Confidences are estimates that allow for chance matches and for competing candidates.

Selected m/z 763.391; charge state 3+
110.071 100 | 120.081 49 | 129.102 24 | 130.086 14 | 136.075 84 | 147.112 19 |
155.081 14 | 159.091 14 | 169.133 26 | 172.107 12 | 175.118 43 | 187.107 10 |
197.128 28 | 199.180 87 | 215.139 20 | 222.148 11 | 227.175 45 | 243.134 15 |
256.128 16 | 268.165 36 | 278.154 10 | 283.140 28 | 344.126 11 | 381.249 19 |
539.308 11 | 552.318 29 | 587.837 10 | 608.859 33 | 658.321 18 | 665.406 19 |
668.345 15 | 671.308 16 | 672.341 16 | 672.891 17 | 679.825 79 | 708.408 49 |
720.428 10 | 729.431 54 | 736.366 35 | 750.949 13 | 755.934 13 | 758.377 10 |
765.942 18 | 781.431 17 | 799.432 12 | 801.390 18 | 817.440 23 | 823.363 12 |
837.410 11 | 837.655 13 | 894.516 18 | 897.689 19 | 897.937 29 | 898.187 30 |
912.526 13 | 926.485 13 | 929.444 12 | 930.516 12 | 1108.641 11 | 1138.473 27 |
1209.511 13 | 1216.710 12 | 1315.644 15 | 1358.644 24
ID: VSSYPVALIPGQFQEYYK(+43.01)R
Confidence: very weak, 35%
Competing matches: -
Observed mass: 2287.151 Da
Marked peaks: y1 at 175.12; y4 at 672.34; y5 at 801.39; y6 at 929.44; y10 at 1358.64; y10^2 at 679.83; y11^2 at 736.37; y15^2 at 926.49; b2 at 187.11; b8 at 817.44; b9 at 930.52; y10-17^2 at 671.31; b3-18 at 256.13; b8-18 at 799.43; internal PVA at 268.17; internal PGQ at 283.14; internal PVAL at 381.25; imm F at 120.08; imm Y at 136.08

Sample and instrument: Sample from Homo sapiens. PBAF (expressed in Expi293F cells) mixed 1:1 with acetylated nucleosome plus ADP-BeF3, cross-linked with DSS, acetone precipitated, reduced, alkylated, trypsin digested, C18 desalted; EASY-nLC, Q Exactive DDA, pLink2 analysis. The sample: strain: Expi293F; material: purified recombinant PBAF complex bound to acetylated nucleosome; treatment: DSS cross-linking with ADP-BeF3. Digestion enzyme: trypsin. Instrument = Q Exactive; fragmentation = HCD.